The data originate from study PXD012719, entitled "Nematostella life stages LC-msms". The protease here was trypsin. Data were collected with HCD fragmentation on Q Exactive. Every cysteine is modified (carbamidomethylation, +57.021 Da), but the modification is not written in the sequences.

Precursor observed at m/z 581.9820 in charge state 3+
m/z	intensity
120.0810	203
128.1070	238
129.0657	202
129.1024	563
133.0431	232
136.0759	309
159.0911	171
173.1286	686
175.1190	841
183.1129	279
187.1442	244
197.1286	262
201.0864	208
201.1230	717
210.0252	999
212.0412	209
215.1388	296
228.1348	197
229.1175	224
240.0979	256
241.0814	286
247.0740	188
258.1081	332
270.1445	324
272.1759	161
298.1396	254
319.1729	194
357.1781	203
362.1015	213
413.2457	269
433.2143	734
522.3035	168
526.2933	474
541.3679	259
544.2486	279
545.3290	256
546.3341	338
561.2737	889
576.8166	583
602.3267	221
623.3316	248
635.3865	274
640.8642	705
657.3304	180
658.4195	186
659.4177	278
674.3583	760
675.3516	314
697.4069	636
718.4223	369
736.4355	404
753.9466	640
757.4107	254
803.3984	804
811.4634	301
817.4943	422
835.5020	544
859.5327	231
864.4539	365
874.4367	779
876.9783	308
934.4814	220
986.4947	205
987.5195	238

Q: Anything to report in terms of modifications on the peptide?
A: No, nothing to report.

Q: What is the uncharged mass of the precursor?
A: Neutral mass: 1742.924 Da; formula: (m/z − 1.00728) × 3.

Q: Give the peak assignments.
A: 175.1190 is y1 +R, 319.1729 is y3 +SG, 433.2143 is y4 +N, 561.2737 is y5 +Q, 674.3583 is y6 +L, 803.3984 is y7 +E, 874.4367 is y8 +A, 987.5195 is y9 +L, 201.1230 is b2 +LS, 757.4107 is b7, 544.2486 is y5-NH3, 657.3304 is y6-NH3, 183.1129 is b2-H2O, 270.1445 is b3-H2O, 173.1286 is a2, 357.1781 is VEQ internal

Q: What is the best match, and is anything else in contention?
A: LSSIVEQLAELQNSGR
Assignment confidence: near certain

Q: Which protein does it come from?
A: Uncharacterized protein (NEMVEDRAFT_v1g112267, A7SBH3), residues 56 to 71.